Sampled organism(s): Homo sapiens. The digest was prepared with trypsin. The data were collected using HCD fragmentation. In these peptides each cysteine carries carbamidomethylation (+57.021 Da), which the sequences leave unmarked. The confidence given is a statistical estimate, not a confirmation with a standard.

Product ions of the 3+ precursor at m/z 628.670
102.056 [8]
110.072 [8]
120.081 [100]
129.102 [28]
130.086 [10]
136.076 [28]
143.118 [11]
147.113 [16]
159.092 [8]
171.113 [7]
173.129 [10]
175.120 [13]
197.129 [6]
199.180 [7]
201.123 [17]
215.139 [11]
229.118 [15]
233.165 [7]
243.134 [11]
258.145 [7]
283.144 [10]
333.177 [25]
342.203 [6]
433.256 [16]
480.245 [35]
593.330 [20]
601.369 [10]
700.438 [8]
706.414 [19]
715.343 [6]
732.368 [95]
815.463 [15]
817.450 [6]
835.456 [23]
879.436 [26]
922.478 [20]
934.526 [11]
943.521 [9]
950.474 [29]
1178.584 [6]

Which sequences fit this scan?
  RIYPSDFAVEILFGEK (confident, 99%)

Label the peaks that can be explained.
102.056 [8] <immonium E>
110.072 [8] <?>
120.081 [100] <immonium F>
129.102 [28] <y(1)-H2O>
130.086 [10] <y(1)-NH3>
136.076 [28] <immonium Y>
143.118 [11] <internal-AV-CO>
147.113 [16] <y(1)>
159.092 [8] <?>
171.113 [7] <internal-AV>
173.129 [10] <?>
175.120 [13] <?>
197.129 [6] <?>
199.180 [7] <?>
201.123 [17] <internal-VE-CO>
215.139 [11] <internal-EI-CO>
229.118 [15] <internal-VE>
233.165 [7] <?>
243.134 [11] <internal-EI>
258.145 [7] <y(2)-H2O>
283.144 [10] <?>
333.177 [25] <y(3)>
342.203 [6] <internal-VEI>
433.256 [16] <b(3)>
480.245 [35] <y(4)>
593.330 [20] <y(5)>
601.369 [10] <?>
700.438 [8] <?>
706.414 [19] <y(6)>
715.343 [6] <b(6)-NH3>
732.368 [95] <b(6)>
815.463 [15] <?>
817.450 [6] <y(7)-H2O>
835.456 [23] <y(7)>
879.436 [26] <b(7)>
922.478 [20] <a(8)>
934.526 [11] <y(8)>
943.521 [9] <?>
950.474 [29] <b(8)>
1178.584 [6] <b(10)>

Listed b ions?
b3, b6, b7, b8 and b10.

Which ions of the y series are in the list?
y1, y3, y4, y5, y6, y7 and y8.

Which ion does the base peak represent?
m/z 120.081 corresponds to immonium F, i.e. the immonium ion of phenylalanine.